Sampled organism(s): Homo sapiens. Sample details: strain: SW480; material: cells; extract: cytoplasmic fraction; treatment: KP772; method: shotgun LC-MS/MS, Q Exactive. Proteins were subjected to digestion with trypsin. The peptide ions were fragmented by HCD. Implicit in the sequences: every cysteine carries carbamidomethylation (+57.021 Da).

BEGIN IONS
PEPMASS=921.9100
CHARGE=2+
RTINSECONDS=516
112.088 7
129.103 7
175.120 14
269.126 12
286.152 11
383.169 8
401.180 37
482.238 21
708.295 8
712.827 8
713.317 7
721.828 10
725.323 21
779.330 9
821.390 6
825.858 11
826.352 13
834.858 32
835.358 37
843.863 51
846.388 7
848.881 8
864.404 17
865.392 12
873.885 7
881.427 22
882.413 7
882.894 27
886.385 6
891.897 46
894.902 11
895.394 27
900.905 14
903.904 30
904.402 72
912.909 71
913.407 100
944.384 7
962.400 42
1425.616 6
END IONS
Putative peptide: ERDQGGFGDRNEYGSR
P(correct): 90%
Other possibilities: none close
Modifications: none
Chemical formula: C74H111N27O29
Share of listed intensity explained: 61%
Source protein: Far upstream element-binding protein 2 (KHSRP, Q92945)
Protein positions: 305-320
Taxon: Homo sapiens
Identified fragments:
- imm(R-NH3), 112.088
- y1, 175.120
- b2-NH3, 269.126
- b2, 286.152
- b3-H2O, 383.169
- b3, 401.180
- y4, 482.238
- y6-NH3, 708.295
- y13-H2O++, 712.827
- y13-NH3++, 713.317
- y13++, 721.828
- y6, 725.323
- b15-H2O++, 825.858
- b15-NH3++, 826.352
- b15++, 834.858
- b15++ isotope, 835.358
- y15-NH3++, 848.881
- y7-NH3, 864.404
- y7, 881.427
- parent-H2O++, 912.909
- parent-NH3++, 913.407
- b9-H2O, 944.384
- b9, 962.400
- y13-NH3, 1425.616